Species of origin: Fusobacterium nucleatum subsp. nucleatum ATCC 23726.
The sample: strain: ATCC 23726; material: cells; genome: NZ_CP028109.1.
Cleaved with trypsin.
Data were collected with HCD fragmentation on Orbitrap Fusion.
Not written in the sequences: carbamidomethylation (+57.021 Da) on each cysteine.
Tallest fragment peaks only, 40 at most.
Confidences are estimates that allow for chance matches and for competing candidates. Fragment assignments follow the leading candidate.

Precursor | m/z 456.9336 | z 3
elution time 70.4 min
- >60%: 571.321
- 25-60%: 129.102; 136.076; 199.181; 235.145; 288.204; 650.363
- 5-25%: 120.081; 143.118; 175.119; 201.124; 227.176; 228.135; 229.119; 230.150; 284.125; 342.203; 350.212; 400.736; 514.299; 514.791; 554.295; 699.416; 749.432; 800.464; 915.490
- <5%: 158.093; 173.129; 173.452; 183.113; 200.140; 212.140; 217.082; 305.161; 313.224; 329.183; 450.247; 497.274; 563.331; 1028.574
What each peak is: y1 (175.12) | y2 (288.20) | y4 (514.30) | y5 (571.32) | y6 (699.42) | y6²⁺ (350.21) | y7 (800.46) | y7²⁺ (400.74) | y8 (915.49) | y9 (1028.57) | y9²⁺ (514.79) | b3 (228.14) | y1-NH3 (158.09) | y4-NH3 (497.27) | y5-NH3 (554.30) | a3 (200.14) | internal IL-CO (199.18) | internal LD-CO (201.12) | internal TK-H2O (212.14) | internal DT (217.08) | internal IL (227.18) | internal LD (229.12) | internal TK (230.15) | internal GPE (284.13) | internal LLD (342.20)
Call: GGILLDTKGPEIR
Estimated confidence: about even
Lower-ranked matches: GGLLLDTKGPEIR (about even)
The I/L forms fit the peaks equally well.